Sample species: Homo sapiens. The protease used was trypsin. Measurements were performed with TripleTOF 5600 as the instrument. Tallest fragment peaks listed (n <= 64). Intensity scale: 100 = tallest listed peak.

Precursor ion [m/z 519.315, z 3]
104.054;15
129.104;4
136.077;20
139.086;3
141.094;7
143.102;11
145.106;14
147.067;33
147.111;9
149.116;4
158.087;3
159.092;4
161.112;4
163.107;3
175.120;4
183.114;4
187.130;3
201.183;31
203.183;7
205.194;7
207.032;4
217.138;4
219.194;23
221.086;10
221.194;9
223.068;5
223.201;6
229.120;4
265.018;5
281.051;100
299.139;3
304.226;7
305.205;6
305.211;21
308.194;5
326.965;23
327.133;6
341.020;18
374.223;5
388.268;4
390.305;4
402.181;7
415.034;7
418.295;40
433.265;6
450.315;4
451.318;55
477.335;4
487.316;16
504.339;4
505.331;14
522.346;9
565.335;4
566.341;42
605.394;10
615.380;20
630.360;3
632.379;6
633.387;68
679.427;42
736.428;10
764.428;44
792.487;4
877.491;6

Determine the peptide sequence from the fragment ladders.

Precursor: m/z 519.315; charge: 3+; neutral mass: 1554.923 Da.

y series | from C-terminus | start H2O + H+ (19.018):
y1 451.318: +432.300 = K(+304.21)
y2 566.341: +115.023 = D
y3 679.427: +113.086 = L/I
From: last y ion; to: whole peptide (MH+); difference: 876.50 = an unresolved gap

b series, read from the N-terminus, beginning at a proton (1.007):
b1 418.295: +417.288 = L/I with the terminal +304.21
b2 505.331: +87.036 = S
b3 633.387: +128.056 = Q
b4 764.428: +131.041 = M

b 764.428 plus y 679.427 differs from the neutral mass plus two protons by 113.08 = L/I

For the matched peptide, [iTRAQ8plex]-LSQMILDK[iTRAQ8plex], the calculated mass is 1554.926 Da. The mass differences alone cannot distinguish L from I.

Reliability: high, 99%
Interpreted peaks: y1 at 451.318 | y2 at 566.341 | y3 at 679.427 | b1 at 418.295 | b2 at 505.331 | b3 at 633.387 | b4 at 764.428 | b2-H2O at 487.316 | b3-H2O at 615.380 | a1 at 390.305 | a2 at 477.335 | a3 at 605.394 | a4 at 736.428 | internal-LD at 229.120 | imm(M) at 104.054 | tag ion at 305.211